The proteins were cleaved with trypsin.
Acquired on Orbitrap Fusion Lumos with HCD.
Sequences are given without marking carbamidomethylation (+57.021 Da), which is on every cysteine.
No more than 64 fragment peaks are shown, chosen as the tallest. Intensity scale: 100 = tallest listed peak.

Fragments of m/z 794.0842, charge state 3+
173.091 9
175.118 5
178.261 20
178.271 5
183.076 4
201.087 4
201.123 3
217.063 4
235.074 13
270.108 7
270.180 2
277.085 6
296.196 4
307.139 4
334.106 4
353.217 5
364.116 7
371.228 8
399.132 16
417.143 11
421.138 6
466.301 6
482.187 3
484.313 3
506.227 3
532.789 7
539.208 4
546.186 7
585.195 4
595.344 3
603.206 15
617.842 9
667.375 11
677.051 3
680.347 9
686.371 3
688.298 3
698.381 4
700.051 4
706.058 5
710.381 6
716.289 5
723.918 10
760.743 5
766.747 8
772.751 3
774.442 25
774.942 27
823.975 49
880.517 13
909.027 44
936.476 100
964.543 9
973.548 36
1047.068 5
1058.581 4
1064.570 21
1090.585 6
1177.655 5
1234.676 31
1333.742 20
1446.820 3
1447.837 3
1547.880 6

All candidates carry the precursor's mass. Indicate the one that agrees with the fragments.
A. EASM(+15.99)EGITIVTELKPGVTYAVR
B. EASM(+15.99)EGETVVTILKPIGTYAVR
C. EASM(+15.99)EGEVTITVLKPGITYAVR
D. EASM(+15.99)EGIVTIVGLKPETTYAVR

D.

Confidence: 99%
Annotation:
- y8, 936.476
- y15 2+, 823.975
- y17 2+, 909.027
- y18 2+, 973.548
- y11, 1234.676
- y14 2+ M+1, 774.942
- y14 2+, 774.442
- y9, 1064.570
- y12, 1333.742
- b6-H2O, 603.206
- int(SM(+15.99)), 235.074
- y16 2+, 880.517
- y12 2+, 667.375
- b4-H2O, 417.143
- y13 2+, 723.918
- a2, 173.091
- y18-H2O 2+, 964.543
- y11 2+, 617.842
- int(GIVT), 371.228
- b5-H2O, 546.186
- int(SM(+15.99)E), 364.116
- b3-H2O, 270.108
- y9 2+, 532.789
- y20 2+, 1090.585
- int(M(+15.99)E), 277.085
- y6, 710.381
- y14, 1547.880
- int(SM(+15.99)EG), 421.138
- b7-H2O, 716.289
- y10, 1177.655
- y1, 175.118
- y19 2+, 1047.068
- int(SM(+15.99)-H2O), 217.063
- b2, 201.087
- b2-H2O, 183.076
- y19 3+, 698.381
- y20-CH4SO 2+, 1058.581
- int(M(+15.99)EG), 334.106
- precursor-CH4SO 3+, 772.751
- y13, 1446.820
- int(VT), 201.123
- int(GIV), 270.180